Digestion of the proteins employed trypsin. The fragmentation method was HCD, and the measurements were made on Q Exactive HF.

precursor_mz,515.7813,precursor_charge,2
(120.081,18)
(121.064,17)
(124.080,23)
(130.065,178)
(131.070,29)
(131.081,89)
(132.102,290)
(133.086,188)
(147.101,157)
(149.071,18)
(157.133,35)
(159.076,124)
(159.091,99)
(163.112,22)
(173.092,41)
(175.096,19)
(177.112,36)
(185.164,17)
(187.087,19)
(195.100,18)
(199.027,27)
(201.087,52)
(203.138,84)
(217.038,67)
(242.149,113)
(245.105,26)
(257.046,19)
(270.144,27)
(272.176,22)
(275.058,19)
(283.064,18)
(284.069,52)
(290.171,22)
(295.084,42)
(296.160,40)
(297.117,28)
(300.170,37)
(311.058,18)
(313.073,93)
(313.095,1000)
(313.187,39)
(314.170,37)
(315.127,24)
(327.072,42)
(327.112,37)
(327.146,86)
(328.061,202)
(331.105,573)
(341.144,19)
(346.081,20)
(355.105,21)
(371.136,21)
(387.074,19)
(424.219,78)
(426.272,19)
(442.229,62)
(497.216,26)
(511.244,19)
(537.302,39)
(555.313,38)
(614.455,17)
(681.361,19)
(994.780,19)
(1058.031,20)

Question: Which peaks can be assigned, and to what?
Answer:
132.102 y1
159.091 Imm-W
173.092 a2
201.087 b2
203.138 y2
290.171 y3
296.160 b3-H2O
314.170 b3
424.219 b4-H2O
442.229 b4
537.302 b5-H2O
555.313 b5

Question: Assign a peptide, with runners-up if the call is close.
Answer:
#1 EALQLWSAL | 99%

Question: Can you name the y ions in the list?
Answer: y1, y2 and y3.

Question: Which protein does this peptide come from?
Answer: Ketosamine-3-kinase (FN3KRP, Q9HA64), residues 188 to 196.

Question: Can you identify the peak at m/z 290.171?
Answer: The identity of the m/z 290.171 peak is y3: the last 3 residues (SAL), charge 1+.

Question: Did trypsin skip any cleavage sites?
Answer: Count: 0.